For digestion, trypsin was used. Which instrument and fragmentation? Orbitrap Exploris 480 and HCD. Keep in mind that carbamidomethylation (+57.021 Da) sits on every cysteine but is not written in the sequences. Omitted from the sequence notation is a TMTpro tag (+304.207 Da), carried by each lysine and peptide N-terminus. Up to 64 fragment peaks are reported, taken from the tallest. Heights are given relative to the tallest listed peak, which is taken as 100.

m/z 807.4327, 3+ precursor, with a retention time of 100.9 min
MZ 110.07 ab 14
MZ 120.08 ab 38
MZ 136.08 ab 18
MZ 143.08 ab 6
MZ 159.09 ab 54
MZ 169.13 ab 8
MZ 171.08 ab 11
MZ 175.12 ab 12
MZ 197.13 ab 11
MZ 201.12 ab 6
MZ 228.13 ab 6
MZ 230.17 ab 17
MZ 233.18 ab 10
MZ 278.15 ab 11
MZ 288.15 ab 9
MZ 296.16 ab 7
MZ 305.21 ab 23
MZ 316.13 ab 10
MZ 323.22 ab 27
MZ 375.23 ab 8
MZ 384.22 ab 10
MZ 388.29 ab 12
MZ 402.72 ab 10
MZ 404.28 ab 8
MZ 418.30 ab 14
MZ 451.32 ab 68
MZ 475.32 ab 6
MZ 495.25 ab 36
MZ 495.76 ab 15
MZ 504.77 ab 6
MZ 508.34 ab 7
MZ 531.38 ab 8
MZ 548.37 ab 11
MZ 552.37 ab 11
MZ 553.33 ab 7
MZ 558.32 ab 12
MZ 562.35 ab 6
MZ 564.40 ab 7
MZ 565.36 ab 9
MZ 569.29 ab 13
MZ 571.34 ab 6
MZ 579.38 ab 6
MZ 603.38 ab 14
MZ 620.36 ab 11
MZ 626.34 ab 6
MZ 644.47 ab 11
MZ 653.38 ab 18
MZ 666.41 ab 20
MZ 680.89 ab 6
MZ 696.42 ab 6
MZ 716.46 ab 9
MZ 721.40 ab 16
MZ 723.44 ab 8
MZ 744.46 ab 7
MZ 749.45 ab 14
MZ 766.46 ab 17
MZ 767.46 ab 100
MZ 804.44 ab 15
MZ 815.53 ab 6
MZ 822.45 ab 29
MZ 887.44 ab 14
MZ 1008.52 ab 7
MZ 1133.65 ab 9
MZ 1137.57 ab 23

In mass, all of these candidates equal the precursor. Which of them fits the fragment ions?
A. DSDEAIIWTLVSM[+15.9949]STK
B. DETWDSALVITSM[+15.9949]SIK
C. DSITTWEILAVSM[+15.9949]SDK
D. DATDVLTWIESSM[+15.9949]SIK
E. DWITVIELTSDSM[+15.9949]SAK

Answer: C

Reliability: secure
Peak identities: 159.09 (W immonium); 305.21 (intact tag); 451.32 (y1); 620.36 (b3); 653.38 (y3); 721.40 (b4); 804.44 (b5-H2O); 822.45 (b5); 887.44 (y5); 1008.52 (b6); 1137.57 (b7)